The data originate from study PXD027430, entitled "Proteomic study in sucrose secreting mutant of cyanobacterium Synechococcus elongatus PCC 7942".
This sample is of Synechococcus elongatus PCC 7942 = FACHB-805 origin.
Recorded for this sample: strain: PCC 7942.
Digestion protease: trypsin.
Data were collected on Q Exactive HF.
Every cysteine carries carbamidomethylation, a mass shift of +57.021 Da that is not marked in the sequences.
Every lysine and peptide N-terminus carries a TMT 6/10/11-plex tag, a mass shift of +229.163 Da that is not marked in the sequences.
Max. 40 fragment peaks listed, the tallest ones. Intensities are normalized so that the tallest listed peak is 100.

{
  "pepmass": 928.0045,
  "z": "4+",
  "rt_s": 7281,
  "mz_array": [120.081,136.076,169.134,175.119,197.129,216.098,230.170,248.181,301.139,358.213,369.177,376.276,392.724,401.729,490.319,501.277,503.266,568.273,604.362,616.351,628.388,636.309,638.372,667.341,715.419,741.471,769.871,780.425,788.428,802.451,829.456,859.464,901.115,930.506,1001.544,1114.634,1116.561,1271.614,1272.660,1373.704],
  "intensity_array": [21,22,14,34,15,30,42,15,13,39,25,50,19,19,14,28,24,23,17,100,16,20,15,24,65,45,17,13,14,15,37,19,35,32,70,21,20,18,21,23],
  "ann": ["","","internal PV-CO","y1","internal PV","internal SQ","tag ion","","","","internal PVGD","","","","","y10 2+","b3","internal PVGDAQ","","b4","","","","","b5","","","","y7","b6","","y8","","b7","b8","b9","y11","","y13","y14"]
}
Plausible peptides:
1) SDALVSQAIPVGDAQVLVETLTGVDAAALQTAAER: good, 90%
Theoretical neutral mass: 3707.9784 Da | Mass error: +2.8 ppm | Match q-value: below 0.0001 | Neutral mass: 3707.989 Da